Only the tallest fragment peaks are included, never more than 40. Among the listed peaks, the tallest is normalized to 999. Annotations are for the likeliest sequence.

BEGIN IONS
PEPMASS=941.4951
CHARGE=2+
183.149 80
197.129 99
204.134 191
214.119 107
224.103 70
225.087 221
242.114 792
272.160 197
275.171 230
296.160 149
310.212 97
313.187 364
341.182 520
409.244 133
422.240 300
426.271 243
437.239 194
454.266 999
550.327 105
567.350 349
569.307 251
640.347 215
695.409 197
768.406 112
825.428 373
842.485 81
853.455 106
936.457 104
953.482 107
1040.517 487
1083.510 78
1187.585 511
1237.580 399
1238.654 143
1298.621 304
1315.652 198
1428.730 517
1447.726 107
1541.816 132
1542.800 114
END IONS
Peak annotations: {"y2 +GK": 204.134, "y3 +A": 275.171, "y4 +F": 422.240, "y5 +F": 569.307, "y6 +A": 640.347, "y8 +GA": 768.406, "y9 +G": 825.428, "y10 +Q": 953.482, "y11 +S": 1040.517, "y12 +F": 1187.585, "y13 +Q": 1315.652, "y14 +L": 1428.730, "y15 +I": 1541.816, "b2 +(+57.02)-SP": 242.114, "b3 +V": 341.182, "b4 +I": 454.266, "b5 +L": 567.350, "b6 +Q": 695.409, "b7 +F": 842.485, "y10-NH3": 936.457, "y13-NH3": 1298.621, "b2-H2O": 224.103, "a2": 214.119, "a3": 313.187, "a4": 426.271, "internal PV": 197.129, "internal PVI": 310.212}
Leading candidate: (+57.02)-SPVILQFSQGGAAFFAGK - 65%

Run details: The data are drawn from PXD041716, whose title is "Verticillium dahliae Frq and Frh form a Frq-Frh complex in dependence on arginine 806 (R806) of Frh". The sample was sourced from Verticillium dahliae JR2. Recorded for this sample: strain: JR2; material: mycelium; medium: simulated xylem medium; time: 2 days; extract: GFP pull-down eluate. The proteins had been digested by trypsin. Instrument | Q Exactive HF. Note that fragments of known charge are reported as if singly charged.